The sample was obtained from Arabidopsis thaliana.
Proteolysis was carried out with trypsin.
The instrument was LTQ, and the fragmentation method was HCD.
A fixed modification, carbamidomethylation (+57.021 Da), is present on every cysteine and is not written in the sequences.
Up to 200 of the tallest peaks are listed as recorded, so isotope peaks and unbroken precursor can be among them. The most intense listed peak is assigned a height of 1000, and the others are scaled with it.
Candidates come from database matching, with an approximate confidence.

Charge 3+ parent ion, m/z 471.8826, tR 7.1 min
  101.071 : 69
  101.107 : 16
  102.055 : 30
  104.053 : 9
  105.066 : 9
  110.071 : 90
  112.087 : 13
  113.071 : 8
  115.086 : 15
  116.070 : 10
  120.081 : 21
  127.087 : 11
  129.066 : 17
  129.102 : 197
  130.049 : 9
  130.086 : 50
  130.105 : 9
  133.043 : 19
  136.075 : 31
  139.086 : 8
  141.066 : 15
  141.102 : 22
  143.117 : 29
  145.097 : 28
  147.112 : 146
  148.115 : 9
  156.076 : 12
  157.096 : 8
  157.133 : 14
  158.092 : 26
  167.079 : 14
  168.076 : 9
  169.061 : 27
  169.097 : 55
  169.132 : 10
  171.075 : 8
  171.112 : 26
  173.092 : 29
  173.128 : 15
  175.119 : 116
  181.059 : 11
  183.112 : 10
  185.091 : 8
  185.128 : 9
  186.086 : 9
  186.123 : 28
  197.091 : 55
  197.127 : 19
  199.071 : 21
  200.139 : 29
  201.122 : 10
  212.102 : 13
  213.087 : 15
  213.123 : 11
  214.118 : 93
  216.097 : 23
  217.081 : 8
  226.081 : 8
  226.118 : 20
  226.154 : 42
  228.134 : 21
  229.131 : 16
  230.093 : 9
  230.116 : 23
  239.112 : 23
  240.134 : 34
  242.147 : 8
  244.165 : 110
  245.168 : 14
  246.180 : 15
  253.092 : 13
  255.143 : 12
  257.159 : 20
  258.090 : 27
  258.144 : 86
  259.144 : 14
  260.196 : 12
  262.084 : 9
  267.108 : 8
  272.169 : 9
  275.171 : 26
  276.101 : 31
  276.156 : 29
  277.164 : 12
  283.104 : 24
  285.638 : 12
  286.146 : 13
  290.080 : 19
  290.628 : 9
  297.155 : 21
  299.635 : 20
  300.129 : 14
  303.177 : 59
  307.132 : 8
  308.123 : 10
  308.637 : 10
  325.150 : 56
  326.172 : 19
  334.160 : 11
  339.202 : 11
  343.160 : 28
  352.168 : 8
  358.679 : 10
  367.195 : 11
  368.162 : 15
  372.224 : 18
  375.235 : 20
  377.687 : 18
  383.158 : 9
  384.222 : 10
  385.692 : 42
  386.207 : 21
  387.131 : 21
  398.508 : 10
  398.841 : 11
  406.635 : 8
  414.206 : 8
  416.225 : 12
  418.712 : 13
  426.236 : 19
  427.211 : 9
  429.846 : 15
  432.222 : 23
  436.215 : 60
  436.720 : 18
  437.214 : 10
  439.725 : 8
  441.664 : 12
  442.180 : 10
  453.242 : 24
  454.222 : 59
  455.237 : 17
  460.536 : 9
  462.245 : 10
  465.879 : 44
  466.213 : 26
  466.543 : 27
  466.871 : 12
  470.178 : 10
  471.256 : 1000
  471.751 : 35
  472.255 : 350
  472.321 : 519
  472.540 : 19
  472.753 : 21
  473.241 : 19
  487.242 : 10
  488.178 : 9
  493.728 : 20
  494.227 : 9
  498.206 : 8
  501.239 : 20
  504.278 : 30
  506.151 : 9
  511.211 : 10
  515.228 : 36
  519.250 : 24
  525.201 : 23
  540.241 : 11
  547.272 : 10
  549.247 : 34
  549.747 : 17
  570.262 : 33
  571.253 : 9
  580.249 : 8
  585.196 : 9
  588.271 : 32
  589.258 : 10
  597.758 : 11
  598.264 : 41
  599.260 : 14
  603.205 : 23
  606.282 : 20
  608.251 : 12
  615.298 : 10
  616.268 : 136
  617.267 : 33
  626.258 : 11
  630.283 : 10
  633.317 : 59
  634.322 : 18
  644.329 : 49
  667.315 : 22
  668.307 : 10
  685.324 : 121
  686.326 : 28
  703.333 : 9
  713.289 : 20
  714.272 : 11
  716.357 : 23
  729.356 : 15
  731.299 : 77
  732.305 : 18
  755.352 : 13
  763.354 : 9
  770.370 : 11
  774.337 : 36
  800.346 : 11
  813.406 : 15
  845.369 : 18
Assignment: QGNQDTHEEVTR [high, 99%]
Mods: none; Chemical formula: C55H88N20O24; Calculated monoisotopic mass: 1412.6280 Da; Error: -1.5 ppm; Precursor neutral mass: 1412.626 Da; Order taken from the database: Q1-G2, V10-T11
Marked peaks: 175.119 is y1; 375.235 is y3; 504.278 is y4; 633.317 is y5; 770.370 is y6; 385.692 is y6(2+); 436.215 is y7(2+); 493.728 is y8(2+); 186.086 is b2; 300.129 is b3; 427.211 is y7-H2O(2+); 549.247 is y9-NH3(2+); 168.076 is b2-H2O; 169.061 is b2-NH3; 283.104 is b3-NH3; 525.201 is b5-H2O; 101.071 is a1; 158.092 is a2; 465.879 is precursor-H2O(3+); 102.055 is immonium E; 110.071 is immonium H; 112.087 is immonium R-NH3; 436.720 is y7(2+) M+1; 466.213 is precursor-H2O(3+) M+1; 466.543 is precursor-H2O(3+) M+2; 494.227 is y8(2+) M+1; 549.747 is y9-NH3(2+) M+1; 634.322 is y5 M+1